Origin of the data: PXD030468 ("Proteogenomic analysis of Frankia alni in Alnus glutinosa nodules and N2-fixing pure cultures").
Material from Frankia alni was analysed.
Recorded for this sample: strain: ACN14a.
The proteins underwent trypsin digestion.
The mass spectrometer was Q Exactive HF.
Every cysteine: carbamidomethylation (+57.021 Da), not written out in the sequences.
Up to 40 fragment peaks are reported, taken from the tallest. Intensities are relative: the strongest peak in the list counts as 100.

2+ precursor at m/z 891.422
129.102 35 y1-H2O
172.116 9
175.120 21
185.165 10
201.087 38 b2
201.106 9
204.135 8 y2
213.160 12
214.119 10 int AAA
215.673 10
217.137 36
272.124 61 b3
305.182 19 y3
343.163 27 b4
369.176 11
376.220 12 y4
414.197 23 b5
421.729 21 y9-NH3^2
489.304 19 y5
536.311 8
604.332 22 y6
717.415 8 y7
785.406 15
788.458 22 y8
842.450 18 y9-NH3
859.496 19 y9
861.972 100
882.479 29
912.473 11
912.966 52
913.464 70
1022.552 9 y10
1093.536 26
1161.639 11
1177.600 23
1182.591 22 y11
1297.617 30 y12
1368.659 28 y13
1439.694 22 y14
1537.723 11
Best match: AEAAAADCYAALDLATGK, near certain, 99%
Formula: C75H120N20O28S
Calculated mass: 1780.8302 Da
Matched intensity: 50%
Order taken from the database: A1-E2, G17-K18